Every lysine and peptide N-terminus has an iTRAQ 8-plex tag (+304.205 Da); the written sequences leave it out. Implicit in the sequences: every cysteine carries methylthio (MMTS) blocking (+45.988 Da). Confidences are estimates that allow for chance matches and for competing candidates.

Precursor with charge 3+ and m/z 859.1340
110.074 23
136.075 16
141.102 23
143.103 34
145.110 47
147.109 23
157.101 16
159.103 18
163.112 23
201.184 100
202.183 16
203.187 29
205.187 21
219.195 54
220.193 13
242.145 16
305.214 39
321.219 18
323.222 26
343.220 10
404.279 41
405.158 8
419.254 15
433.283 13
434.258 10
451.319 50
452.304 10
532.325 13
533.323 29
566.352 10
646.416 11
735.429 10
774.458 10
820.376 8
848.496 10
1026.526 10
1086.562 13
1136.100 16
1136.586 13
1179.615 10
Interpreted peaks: 451.32 is y1 +K | 566.35 is y2 +D | 1086.56 is y15++ | 404.28 is b1 +V | 533.32 is b2 +E | 646.42 is b3 +L | 774.46 is b4 +Q | 136.08 is immonium Y | 305.21 is intact tag
Best candidate: VELQELNDRFANYIDK
Conf.: probable, 90%
Modifications: only the fixed ones
Molecular formula: C101[13C]14H183N29[15N]2O35
Monoisotopic mass: 2574.3903 Da
Error: -3.9 ppm
Backbone bonds with an ion: 6 of 15
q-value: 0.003
Protein match: Vimentin (VIM, P08670)
Protein positions: 105-120
Order taken from the database: E5-I14

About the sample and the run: Source species: Homo sapiens. The sample: strain: Calu-3; material: cells. Proteolytic enzyme: trypsin. Recorded on TripleTOF 5600.